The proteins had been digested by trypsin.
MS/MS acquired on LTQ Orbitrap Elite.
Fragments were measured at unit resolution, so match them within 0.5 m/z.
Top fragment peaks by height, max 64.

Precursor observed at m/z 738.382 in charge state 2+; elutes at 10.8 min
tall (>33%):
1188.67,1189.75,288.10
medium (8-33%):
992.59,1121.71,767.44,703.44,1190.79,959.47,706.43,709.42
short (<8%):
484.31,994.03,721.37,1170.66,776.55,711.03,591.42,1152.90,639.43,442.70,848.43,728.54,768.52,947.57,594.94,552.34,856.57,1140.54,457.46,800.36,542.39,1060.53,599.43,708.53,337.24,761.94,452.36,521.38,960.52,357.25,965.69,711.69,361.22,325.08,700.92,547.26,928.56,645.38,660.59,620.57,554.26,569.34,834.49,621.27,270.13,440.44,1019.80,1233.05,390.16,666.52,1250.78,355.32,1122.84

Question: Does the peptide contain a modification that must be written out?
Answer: Yes. Modification(s): oxidation on M7.

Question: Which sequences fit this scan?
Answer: KPEPPAM(ox)PQPVPTA 99%

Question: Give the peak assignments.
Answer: 1188.67 b(11), 1189.75 b(11) 13C, 288.10 y(3), 992.59 b(9), 1121.71 y(11), 767.44 b(7), 709.42 y(7), 484.31 y(5), 1170.66 b(11)-H2O, 768.52 b(7) 13C, 856.57 y(8), 337.24 b(3)-H2O, 452.36 b(4), 521.38 a(5), 270.13 y(3)-H2O, 1250.78 y(12), 355.32 b(3), 1122.84 y(11) 13C

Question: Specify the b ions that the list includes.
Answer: b3, b4, b7, b9 and b11.

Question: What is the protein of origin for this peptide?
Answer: Small ribosomal subunit protein uS3 (Rps3, P62909), residues 230 to 243.

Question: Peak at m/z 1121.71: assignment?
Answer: You are looking at y(11) at m/z 1121.71, which corresponds to the last 11 residues (PPAMPQPVPTA), charge 1+.